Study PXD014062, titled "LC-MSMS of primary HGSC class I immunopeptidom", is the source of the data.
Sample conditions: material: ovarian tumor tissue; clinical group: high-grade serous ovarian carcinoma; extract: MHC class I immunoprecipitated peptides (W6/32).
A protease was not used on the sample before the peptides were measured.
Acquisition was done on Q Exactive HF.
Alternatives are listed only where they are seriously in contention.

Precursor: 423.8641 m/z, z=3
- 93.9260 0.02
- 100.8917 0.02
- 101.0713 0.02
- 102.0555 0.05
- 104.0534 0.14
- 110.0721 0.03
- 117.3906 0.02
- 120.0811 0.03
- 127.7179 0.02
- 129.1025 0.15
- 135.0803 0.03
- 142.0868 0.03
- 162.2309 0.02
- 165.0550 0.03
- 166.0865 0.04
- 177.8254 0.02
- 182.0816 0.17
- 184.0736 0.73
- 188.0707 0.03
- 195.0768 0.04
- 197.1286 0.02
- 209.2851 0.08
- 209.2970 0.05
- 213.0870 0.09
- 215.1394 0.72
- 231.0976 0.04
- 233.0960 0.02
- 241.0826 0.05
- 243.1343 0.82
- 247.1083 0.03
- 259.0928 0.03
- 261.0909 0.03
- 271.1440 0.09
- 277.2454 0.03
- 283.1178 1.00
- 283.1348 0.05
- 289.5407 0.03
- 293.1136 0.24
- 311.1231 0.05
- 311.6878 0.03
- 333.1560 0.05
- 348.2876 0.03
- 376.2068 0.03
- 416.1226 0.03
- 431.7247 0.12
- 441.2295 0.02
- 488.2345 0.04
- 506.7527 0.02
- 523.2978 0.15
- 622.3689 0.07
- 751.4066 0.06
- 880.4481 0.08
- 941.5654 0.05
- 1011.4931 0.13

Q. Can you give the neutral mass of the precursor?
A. By the relation M = (m/z − 1.00728) × 3, M is 1268.570 Da.

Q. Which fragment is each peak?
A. 182.0816 is y1 +Y; 523.2978 is y4 +GKR; 622.3689 is y5 +V; 311.6878 is y5++; 751.4066 is y6 +E; 376.2068 is y6++; 880.4481 is y7 +E; 1011.4931 is y8 +M; 259.0928 is b2 +EE; 431.7247 is y7-H2O++; 241.0826 is b2-H2O; 102.0555 is a1; 231.0976 is a2; 104.0534 is M immonium

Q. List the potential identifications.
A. EEMEEVGKRY
Confidence: confident, 99%

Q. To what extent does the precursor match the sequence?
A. Using the theoretical m/z of 423.8642, one obtains an error of -0.2 ppm.

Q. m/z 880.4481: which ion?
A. m/z 880.4481 is assigned as y7, that is, the last 7 residues (EEVGKRY), charge 1+.